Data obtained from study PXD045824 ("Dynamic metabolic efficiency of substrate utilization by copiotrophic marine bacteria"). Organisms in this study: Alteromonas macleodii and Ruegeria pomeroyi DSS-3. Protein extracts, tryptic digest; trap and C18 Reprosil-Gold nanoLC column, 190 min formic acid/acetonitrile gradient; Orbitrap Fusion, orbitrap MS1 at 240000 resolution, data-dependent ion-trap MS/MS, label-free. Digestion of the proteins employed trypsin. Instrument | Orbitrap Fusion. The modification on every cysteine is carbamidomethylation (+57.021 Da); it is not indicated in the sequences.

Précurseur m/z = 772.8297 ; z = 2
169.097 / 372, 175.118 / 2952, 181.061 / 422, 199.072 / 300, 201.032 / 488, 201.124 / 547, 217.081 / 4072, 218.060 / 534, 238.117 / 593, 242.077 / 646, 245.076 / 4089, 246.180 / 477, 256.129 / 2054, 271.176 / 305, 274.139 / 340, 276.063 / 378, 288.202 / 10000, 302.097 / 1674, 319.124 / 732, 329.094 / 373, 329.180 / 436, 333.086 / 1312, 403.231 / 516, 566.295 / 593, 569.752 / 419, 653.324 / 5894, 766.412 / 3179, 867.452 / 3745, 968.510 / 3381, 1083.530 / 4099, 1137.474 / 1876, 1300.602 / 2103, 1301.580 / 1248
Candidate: DEGCDTTLSYDIR (prob. 99%)
Calculated monoisotopic mass: 1543.6461 Da; Precursor error: -0.8 ppm; Backbone bonds with an ion: 11 of 12; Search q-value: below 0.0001; Protein match: Glycolipid-binding domain-containing protein (SPO0134, Q5LWT3); Protein positions: 42-54
Peak assignments: 175.12: y_1+; 288.20: y_2+; 403.23: y_3+; 566.30: y_4+; 653.32: y_5+; 766.41: y_6+; 867.45: y_7+; 968.51: y_8+; 1083.53: y_9+; 1300.60: y_11+; 245.08: b_2+; 302.10: b_3+; 271.18: y_2-NH3+; 217.08: a_2+; 201.12: LS internal; 218.06: GC internal; 276.06: CD internal; 333.09: GCD internal